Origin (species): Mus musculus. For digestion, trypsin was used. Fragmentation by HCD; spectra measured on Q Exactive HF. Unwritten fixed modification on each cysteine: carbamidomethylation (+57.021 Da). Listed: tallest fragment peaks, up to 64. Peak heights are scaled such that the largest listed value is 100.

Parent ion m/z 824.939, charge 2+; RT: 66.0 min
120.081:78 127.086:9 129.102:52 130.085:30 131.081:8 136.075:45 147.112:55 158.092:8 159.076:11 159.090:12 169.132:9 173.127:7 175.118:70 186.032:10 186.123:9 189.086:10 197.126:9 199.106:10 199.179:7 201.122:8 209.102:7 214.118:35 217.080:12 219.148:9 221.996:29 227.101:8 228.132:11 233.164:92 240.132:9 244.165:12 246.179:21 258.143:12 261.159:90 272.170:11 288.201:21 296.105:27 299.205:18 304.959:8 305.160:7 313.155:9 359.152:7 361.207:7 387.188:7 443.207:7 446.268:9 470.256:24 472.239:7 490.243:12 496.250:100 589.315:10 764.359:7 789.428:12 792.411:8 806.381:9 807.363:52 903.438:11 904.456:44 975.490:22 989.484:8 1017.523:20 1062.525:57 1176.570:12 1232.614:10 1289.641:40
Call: IFVGGLSAN[Deamidated]TVVEDVK
Certainty: 0.99
Modifications: deamidation on N9 | Explained intensity: 54% | Bonds covered: 12 of 15 | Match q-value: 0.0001 | Precursor neutral mass: 1647.863 Da
Annotated peaks:
147.112  y1+ +K
246.179  y2+ +V
361.207  y3+ +D
490.243  y4+ +E
589.315  y5+ +V
789.428  y7+ +TV
904.456  y8+ +N[Deamidated]
975.490  y9+ +A
1062.525  y10+ +S
1232.614  y12+ +GL
1289.641  y13+ +G
261.159  b2+ +IF
129.102  y1-H2O+
130.085  y1-NH3+
472.239  y4-H2O+
233.164  a2+
131.081  internal SA-CO
159.076  internal SA
173.127  internal LS-CO
189.086  internal N[Deamidated]T-CO
201.122  internal LS
214.118  internal VGG
217.080  internal N[Deamidated]T
228.132  internal GGL
240.132  internal GLS-H2O
258.143  internal GLS
120.081  F immonium